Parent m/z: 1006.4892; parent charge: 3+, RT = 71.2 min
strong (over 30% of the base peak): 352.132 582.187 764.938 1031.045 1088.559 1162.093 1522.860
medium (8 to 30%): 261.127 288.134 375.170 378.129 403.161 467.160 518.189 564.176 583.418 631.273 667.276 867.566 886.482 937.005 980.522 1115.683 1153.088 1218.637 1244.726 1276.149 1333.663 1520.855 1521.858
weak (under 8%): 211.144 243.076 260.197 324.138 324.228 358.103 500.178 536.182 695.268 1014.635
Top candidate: M[+15.9949]GFDDIFDTSTGADLTVLEESAELLRR
Est. probability: 90%
Mods: oxidation on M1 | Monoisotopic mass: 3016.4335 Da | Precursor error: +4.0 ppm | Matched intensity: 71% | Cleavages seen: 10 of 26 | Precursor neutral mass: 3016.446 Da | Order taken from the database: M1-F3, G12-D14, L15-R27
Peak labels:
- 764.938: y13^2+
- 886.482: y16^2+
- 937.005: y17^2+
- 980.522: y18^2+
- 1031.045: y19^2+
- 1088.559: y20^2+
- 1162.093: y21^2+
- 1218.637: y22^2+
- 1276.149: y23^2+
- 1333.663: y24^2+
- 352.132: b3
- 467.160: b4
- 582.187: b5
- 695.268: b6
- 1153.088: y21-H2O^2+
- 288.134: b3-CH4SO
- 403.161: b4-CH4SO
- 518.189: b5-CH4SO
- 564.176: b5-H2O
- 631.273: b6-CH4SO
- 324.138: a3
- 667.276: a6
- 378.129: int(FDD)
Likely co-fragmented peptide: TVEQGLFDM[+15.9949]PTVLNNVETFANVPLIIK (3+), giving y2 260.197, y5 583.418, y8 867.566, y9 1014.635, y10 1115.683, y11 1244.726

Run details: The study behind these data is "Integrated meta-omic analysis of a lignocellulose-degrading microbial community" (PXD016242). Experimental condition: organism: SEM1b microbial consortium (Ruminiclostridium thermocellum, Coprothermobacter proteolyticus, Methanothermobacter thermautotrophicus and others); material: cells from culture; medium: spruce cellulose medium; time: 23 h. The protein sample was treated with trypsin for digestion. Spectra from Q Exactive, fragmentation method HCD.